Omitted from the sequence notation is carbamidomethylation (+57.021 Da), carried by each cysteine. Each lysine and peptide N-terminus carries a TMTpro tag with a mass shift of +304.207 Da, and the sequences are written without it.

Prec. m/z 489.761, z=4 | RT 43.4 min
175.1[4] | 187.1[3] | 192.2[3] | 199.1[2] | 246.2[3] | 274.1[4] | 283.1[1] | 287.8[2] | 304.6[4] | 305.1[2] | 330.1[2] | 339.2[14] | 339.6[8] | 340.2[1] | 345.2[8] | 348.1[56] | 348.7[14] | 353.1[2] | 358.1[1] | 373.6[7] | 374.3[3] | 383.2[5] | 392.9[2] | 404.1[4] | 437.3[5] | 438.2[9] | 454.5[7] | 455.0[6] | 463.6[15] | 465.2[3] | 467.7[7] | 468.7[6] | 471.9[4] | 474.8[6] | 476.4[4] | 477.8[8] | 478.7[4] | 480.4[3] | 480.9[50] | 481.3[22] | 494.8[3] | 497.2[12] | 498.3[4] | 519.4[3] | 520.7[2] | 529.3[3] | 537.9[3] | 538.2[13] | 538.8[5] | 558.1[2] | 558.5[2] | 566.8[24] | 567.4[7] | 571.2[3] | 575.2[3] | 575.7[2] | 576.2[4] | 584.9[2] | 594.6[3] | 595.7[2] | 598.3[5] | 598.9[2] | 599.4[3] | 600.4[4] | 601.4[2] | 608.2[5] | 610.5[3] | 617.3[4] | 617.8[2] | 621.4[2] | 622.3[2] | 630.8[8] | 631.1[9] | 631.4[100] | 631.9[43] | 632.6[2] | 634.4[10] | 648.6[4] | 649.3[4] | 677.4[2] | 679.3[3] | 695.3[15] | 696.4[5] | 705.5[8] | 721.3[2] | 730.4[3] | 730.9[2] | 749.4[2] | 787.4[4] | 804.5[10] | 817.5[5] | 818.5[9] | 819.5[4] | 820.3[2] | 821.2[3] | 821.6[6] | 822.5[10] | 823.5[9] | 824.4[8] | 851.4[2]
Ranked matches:
1. LRGDELSGEPTNHAR	very strong
Bonds covered: 9 of 14
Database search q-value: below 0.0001
Source protein: Putative GntR-family transcriptional regulator (KY5_1582, A0A291Q4A7)
Species: Streptomyces formicae
Observed mass: 1955.015 Da
Residues whose order the peaks leave open: L1-E5, L6-S7
Ions assigned: y1 at 175.1; y2 at 246.2; y3 at 383.2; y4 at 497.2; y5 at 598.3; y6 at 695.3; y6++ at 348.1; b5++ at 438.2; b7++ at 538.2; b8++ at 566.8; b9++ at 631.1; y6-H2O at 677.4; y4 isotope at 498.3; y6 isotope at 696.4

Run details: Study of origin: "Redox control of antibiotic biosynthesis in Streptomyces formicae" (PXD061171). The sample originates from Streptomyces formicae. Cleavage enzyme: trypsin. Instrument and fragmentation method: Orbitrap Eclipse, CID. Expect fragment mass errors of up to 0.5 m/z.